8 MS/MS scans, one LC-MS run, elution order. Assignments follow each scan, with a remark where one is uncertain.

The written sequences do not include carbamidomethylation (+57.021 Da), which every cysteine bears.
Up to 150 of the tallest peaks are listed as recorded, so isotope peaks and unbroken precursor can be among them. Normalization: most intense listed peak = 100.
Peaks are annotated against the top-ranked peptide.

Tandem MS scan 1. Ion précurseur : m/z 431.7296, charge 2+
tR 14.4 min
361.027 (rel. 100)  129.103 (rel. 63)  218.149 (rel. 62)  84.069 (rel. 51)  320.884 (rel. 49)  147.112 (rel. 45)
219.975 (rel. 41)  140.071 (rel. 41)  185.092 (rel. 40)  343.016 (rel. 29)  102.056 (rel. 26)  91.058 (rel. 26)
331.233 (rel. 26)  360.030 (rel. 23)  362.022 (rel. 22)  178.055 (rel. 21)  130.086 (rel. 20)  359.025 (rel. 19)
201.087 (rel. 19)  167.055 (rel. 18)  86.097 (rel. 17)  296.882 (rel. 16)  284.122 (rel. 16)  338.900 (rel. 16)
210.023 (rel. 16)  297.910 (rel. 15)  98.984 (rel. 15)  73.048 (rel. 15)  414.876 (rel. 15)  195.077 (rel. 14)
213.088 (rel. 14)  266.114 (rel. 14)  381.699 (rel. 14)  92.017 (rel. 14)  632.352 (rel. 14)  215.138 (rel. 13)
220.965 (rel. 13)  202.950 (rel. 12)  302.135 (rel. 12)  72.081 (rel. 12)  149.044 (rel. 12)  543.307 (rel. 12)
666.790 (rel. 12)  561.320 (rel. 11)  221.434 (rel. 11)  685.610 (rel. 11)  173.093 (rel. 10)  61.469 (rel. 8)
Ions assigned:
147.11 → y1 +K
218.15 → y2 +A
331.23 → y3 +L
561.32 → y5 +ET
632.35 → y6 +A
302.14 → b3 +ETA
129.10 → y1-H2O
130.09 → y1-NH3
543.31 → y5-H2O
213.09 → b2-H2O
284.12 → b3-H2O
102.06 → a1
86.10 → Imm-L/I
Ranking:
1. ETAETLAK	0.99
Formula: C36H63N9O15 | Calculated monoisotopic mass: 861.4444 Da | Cleavages seen: 5 of 7 | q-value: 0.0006

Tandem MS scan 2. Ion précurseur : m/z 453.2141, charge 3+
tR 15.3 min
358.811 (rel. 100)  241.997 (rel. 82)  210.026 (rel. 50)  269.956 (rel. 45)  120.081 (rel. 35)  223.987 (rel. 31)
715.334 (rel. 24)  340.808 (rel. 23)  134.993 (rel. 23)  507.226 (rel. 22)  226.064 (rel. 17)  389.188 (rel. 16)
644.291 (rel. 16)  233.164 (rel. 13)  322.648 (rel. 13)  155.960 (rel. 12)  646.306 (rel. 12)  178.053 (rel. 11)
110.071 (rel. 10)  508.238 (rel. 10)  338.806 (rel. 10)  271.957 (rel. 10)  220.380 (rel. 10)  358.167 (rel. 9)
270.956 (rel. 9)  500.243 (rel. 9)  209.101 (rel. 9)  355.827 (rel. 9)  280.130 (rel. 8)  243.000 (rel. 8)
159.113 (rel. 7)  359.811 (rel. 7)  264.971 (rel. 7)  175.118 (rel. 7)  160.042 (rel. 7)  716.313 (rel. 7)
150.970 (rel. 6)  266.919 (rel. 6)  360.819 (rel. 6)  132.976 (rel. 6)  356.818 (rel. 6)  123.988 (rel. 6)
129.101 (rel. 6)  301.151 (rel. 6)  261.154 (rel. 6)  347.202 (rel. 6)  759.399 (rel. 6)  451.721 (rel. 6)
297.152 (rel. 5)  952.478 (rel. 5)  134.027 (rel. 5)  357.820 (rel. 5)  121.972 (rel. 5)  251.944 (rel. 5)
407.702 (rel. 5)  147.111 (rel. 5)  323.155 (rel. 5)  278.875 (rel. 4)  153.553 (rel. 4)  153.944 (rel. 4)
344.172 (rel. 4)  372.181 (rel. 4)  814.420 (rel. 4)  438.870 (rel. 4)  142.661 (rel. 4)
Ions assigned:
175.12 → y1 +R
347.20 → y3 +AT
507.23 → y4 +C
644.29 → y5 +H
322.65 → y5++
715.33 → y6 +A
358.17 → y6++
407.70 → y7++ +V
508.24 → y9++ +NS
372.18 → y10+++ +V
110.07 → Imm-H
Ranking:
1. ENVNSVAHCATR	0.90
Formula: C53H88N20O20S | Calculated monoisotopic mass: 1356.6204 Da | Cleavages seen: 8 of 11 | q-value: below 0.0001

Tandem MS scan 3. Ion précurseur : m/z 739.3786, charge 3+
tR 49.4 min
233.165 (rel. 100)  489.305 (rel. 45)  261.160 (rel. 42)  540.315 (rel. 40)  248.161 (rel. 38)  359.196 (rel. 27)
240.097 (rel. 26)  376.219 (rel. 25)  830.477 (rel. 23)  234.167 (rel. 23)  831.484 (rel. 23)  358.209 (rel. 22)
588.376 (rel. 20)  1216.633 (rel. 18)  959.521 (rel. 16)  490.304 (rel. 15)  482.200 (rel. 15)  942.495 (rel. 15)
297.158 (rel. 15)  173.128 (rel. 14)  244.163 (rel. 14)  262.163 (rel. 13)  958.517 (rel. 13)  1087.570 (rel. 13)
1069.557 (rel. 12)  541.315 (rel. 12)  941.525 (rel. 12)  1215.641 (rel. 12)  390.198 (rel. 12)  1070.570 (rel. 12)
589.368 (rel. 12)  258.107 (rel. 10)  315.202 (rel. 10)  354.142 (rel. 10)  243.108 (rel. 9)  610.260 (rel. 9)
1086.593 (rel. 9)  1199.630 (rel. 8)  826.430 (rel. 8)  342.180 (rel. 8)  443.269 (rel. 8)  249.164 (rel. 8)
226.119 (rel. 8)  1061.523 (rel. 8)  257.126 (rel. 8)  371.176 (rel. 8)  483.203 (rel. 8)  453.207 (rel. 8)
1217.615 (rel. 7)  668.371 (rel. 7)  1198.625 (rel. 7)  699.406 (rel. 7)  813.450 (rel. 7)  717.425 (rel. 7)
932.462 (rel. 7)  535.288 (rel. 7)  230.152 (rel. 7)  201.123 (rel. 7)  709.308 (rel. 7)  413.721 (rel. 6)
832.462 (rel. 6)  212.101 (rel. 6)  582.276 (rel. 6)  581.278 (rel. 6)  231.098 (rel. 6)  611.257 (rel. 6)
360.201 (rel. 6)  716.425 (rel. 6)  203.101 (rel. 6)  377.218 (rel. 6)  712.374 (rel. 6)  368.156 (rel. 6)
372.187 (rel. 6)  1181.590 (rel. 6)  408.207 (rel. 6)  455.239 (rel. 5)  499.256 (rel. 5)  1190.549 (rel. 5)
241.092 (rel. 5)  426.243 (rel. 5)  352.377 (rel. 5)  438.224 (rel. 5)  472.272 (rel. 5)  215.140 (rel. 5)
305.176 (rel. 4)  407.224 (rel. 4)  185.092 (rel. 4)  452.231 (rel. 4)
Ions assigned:
244.16 → y2 +PK
315.20 → y3 +A
668.37 → y6 +QPQ
1061.52 → y9 +ETY
1190.55 → y10 +E
201.12 → b2 +SI
443.27 → b4 +KN
540.32 → b5 +P
826.43 → b8 +SQA
413.72 → b8++
426.24 → b4-NH3
305.18 → b6-H2O++
173.13 → a2
541.32 → b5 isotope
Ranking:
1. SIKNPSQAVTEETYQPQAPK	0.90
Formula: C96H154N26O34 | Calculated monoisotopic mass: 2215.1121 Da | Cleavages seen: 9 of 19 | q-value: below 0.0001
Looks chimeric with: FLEQQNQVLQTK (2+, m/z 738.40): y2 248.16, b2 261.16, y3 376.22, b3 390.20, y4 489.31, y6 716.43, y9 1086.59

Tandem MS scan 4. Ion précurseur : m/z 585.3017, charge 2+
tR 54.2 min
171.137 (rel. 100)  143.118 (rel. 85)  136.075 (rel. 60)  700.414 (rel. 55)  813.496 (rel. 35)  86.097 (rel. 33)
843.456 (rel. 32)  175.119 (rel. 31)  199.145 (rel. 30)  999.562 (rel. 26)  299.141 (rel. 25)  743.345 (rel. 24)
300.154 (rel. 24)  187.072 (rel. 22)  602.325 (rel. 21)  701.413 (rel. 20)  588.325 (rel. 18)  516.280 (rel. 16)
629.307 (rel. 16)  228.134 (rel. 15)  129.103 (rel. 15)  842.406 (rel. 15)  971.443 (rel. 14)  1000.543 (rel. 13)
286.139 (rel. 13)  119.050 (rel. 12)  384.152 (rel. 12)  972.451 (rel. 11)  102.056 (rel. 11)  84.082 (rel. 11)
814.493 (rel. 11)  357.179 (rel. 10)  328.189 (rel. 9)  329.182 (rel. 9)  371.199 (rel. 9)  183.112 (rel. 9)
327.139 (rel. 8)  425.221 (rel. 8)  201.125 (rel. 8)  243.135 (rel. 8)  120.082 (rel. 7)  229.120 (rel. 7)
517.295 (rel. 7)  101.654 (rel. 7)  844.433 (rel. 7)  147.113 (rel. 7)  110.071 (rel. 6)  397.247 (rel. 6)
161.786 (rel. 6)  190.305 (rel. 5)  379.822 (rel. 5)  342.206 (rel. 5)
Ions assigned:
175.12 → y1 +R
425.22 → y3 +SY
629.31 → y5 +GF
743.35 → y6 +N
842.41 → y7 +V
971.44 → y8 +E
199.15 → b2 +VV
328.19 → b3 +E
102.06 → Imm-E
120.08 → Imm-F
136.08 → Imm-Y
972.45 → y8 isotope
Ranking:
1. VVEVNGFSYR	0.99
Formula: C53H80N14O16 | Calculated monoisotopic mass: 1168.5877 Da | Cleavages seen: 6 of 9 | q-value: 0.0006
Looks chimeric with: AVGELLANQVR (2+, m/z 585.33): b3 228.13, b4 357.18, y6 700.41, y7 813.50, y9 999.56

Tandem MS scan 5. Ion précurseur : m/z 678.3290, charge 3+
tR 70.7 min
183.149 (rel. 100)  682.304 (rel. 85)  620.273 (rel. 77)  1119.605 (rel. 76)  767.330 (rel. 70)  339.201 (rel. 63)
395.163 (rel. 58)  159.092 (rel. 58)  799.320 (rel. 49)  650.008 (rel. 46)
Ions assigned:
682.30 → y5
620.27 → b6
767.33 → b7 +F
339.20 → internal PLQ
Ranking:
1. KM(ox)ATGDFFPLQVNYEEK	0.60

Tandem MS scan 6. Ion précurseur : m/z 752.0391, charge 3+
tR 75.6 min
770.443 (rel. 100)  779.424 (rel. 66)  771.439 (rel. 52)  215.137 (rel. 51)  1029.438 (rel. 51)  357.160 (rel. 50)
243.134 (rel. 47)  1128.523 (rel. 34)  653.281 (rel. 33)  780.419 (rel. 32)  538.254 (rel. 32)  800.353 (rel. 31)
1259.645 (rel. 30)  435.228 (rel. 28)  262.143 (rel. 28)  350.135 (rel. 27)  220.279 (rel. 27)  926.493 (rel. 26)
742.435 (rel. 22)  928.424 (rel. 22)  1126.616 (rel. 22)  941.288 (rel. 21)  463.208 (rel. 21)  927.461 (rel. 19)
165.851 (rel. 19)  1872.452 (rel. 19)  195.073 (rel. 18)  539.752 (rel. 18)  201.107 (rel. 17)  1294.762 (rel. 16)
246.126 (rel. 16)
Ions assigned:
262.14 → y2 +DK
538.25 → y4 +FE
653.28 → y5 +D
800.35 → y6 +F
928.42 → y7 +Q
1128.52 → y9 +VT
770.44 → b7
1126.62 → b10 +PMQ
357.16 → internal PMQ
Ranking:
1. KLDQTALPMQVTQFDFEDK	0.90
Formula: C100H156N24O33S | Calculated monoisotopic mass: 2253.0987 Da | Cleavages seen: 7 of 18 | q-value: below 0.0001

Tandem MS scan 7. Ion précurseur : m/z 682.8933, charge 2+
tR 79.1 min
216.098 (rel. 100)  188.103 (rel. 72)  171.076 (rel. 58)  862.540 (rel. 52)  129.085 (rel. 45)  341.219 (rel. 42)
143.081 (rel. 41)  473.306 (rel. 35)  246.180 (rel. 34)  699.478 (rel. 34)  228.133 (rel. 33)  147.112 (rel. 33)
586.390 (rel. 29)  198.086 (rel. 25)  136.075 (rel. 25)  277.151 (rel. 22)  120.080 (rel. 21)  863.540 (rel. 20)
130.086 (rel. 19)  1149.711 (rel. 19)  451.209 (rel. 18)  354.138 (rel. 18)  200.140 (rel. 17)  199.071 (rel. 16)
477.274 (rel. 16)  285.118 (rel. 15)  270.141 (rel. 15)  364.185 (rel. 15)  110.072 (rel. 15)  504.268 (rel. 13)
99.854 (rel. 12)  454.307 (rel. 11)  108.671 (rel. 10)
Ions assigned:
147.11 → y1 +K
246.18 → y2 +V
473.31 → y4 +NI
586.39 → y5 +L
699.48 → y6 +I
862.54 → y7 +Y
216.10 → b2 +NT
130.09 → y1-NH3
198.09 → b2-H2O
199.07 → b2-NH3
285.12 → b3-H2O
188.10 → a2
200.14 → internal LN-CO
228.13 → internal LN
341.22 → internal ILN
364.19 → internal SLY
136.08 → Imm-Y
863.54 → y7 isotope
Ranking:
1. NTSSLYILNIVK	0.99
Formula: C62H105N15O19 | Calculated monoisotopic mass: 1363.7711 Da | Cleavages seen: 7 of 11 | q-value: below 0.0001

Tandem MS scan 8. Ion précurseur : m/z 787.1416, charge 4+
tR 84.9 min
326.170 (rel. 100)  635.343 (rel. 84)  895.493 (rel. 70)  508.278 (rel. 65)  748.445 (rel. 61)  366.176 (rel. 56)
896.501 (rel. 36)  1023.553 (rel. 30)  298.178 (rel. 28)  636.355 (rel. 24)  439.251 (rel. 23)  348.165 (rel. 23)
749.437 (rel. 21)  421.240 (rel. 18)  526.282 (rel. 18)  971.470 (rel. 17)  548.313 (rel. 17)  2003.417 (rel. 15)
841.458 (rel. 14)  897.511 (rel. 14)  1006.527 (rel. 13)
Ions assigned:
548.31 → y5
635.34 → y6 +S
895.49 → y8 +FL
1023.55 → y9 +Q
366.18 → b3 +DIH
439.25 → y8-H2O++
1006.53 → y9-NH3
348.17 → b3-H2O
971.47 → b17-H2O++
896.50 → y8 isotope
897.51 → y8 2nd isotope
Ranking:
1. DIHPEYRPVVFMDTTTGYQFLSGSTKR	0.60

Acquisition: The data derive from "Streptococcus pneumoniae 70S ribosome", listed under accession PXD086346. Species sampled: Streptococcus pneumoniae TIGR4. The study checks for ribosomal protein bL27 and its N-terminal processing in purified 70S ribosomes of Streptococcus pneumoniae. Ribosomes from wild-type TIGR4 are compared with those from a TIGR4 mutant lacking the Prp protease, one run each. The sample: strain: TIGR4; material: purified 70S ribosome; genotype: wild type; extract: in-gel trypsin digest, three gel slices. Digestion protease: trypsin. Which instrument? Q Exactive HF.